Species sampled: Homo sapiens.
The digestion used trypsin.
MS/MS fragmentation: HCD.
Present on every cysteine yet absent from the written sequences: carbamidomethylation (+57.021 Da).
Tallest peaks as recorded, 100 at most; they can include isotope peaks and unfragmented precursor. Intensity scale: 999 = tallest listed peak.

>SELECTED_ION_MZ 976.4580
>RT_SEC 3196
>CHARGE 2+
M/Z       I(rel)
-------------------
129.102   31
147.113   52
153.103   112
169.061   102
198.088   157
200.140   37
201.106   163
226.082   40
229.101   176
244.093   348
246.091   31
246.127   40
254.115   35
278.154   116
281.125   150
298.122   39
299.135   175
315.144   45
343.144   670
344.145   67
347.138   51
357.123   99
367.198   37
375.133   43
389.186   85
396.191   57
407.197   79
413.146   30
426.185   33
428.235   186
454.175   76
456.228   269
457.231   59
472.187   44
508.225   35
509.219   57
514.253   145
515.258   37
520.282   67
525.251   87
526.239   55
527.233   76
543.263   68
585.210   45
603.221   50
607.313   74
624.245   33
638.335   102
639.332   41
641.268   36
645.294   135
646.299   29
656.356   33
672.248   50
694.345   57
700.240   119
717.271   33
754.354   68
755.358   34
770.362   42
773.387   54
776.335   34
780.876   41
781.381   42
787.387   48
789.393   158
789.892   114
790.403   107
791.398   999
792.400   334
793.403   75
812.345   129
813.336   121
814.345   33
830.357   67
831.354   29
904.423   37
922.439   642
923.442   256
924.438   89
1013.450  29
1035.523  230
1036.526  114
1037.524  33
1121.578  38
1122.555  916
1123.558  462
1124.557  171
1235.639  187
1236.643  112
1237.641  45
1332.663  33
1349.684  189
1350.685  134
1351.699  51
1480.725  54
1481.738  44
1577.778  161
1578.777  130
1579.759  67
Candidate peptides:
#1 EGGMPMNISIMPSSLQ(deam)MK (0.99)
Chemical formula: C81H138N20O27S4
Precursor error: +4.7 ppm
Explained intensity: 81%
Bonds covered: 15 of 17
Source protein: E3 ubiquitin-protein ligase E3D (UBE3D, Q7Z6J8)
Position in protein: 30-47
Protein's organism: Homo sapiens
Order not fixed by the main ion series: E1-G3
Annotated peaks:
m/z 129.10: y1-H2O
m/z 147.11: y1
m/z 169.06: b2-H2O
m/z 201.11: internal MP-CO
m/z 226.08: b3-H2O
m/z 229.10: internal MP
m/z 244.09: b3
m/z 246.09: internal MN
m/z 278.15: y2
m/z 343.14: internal PMN
m/z 344.15: internal PMN+i
m/z 347.14: a4
m/z 357.12: b4-H2O
m/z 375.13: b4
m/z 389.19: y3-H2O
m/z 407.20: y3
m/z 454.18: b5-H2O
m/z 456.23: internal PMNI
m/z 457.23: internal PMNI+i
m/z 472.19: b5
m/z 514.25: internal PSSLQ(deam)
m/z 515.26: internal PSSLQ(deam)+i
m/z 520.28: y4
m/z 543.26: internal PMNIS
m/z 607.31: y5
m/z 645.29: internal PSSLQ(deam)M
m/z 646.30: internal PSSLQ(deam)M+i
m/z 694.35: y6
m/z 700.24: b7-NH3
m/z 717.27: b7
m/z 773.39: y7-H2O
m/z 780.88: y14-NH3(2+)
m/z 781.38: y14-NH3(2+)+i
m/z 789.39: y14(2+)
m/z 789.89: y14(2+)+i
m/z 791.40: y7
m/z 792.40: y7+i
m/z 793.40: y7+2i
m/z 812.35: b8-H2O
m/z 813.34: b8-NH3
m/z 814.35: b8-NH3+i
m/z 830.36: b8
m/z 831.35: b8+i
m/z 904.42: y8-H2O
m/z 922.44: y8
m/z 923.44: y8+i
m/z 924.44: y8+2i
m/z 1013.45: b10-NH3
m/z 1035.52: y9
m/z 1036.53: y9+i
m/z 1037.52: y9+2i
m/z 1122.56: y10
m/z 1123.56: y10+i
m/z 1124.56: y10+2i
m/z 1235.64: y11
m/z 1236.64: y11+i
m/z 1237.64: y11+2i
m/z 1332.66: y12-NH3
m/z 1349.68: y12
m/z 1350.69: y12+i
m/z 1351.70: y12+2i
m/z 1480.73: y13
m/z 1481.74: y13+i
m/z 1577.78: y14
m/z 1578.78: y14+i